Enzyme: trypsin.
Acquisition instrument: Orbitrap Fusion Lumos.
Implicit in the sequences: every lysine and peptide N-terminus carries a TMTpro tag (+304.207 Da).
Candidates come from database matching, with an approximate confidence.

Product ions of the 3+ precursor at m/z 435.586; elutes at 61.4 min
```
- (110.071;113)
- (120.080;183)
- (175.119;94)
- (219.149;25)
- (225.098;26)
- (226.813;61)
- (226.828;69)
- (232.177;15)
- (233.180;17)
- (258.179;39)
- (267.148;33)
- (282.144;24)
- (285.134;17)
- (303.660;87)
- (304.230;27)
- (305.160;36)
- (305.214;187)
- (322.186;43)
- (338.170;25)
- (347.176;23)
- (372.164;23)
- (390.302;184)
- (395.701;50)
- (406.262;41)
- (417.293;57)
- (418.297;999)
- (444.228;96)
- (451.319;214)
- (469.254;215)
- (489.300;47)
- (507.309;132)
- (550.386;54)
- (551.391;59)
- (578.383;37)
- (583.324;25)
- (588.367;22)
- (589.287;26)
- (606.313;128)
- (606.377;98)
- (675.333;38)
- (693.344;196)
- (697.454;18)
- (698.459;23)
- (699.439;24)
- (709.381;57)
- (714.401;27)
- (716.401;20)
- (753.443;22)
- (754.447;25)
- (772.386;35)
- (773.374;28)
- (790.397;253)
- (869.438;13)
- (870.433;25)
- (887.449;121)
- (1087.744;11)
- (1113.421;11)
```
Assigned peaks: {"175.119": "y1", "322.186": "y2", "469.254": "y3", "606.313": "y4", "303.660": "y4²⁺", "693.344": "y5", "347.176": "y5²⁺", "790.397": "y6", "395.701": "y6²⁺", "887.449": "y7", "444.228": "y7²⁺", "418.297": "b1", "699.439": "b4", "305.160": "y2-NH3", "589.287": "y4-NH3", "675.333": "y5-H2O", "338.170": "y5-H2O²⁺", "772.386": "y6-H2O", "773.374": "y6-NH3", "869.438": "y7-H2O", "390.302": "a1", "225.098": "int. SH", "282.144": "int. PPS", "285.134": "int. HF", "372.164": "int. SHF", "110.071": "immonium H", "120.080": "immonium F", "305.214": "whole tag"}
Best match: LPPSHFFR (99%)
PTMs: only the fixed ones
Chemical formula: C57[13C]7H94N14[15N]2O13
Theoretical neutral mass: 1303.7362 Da
Matched intensity: 72%
Observed mass: 1303.736 Da
Order not fixed by the main ion series: none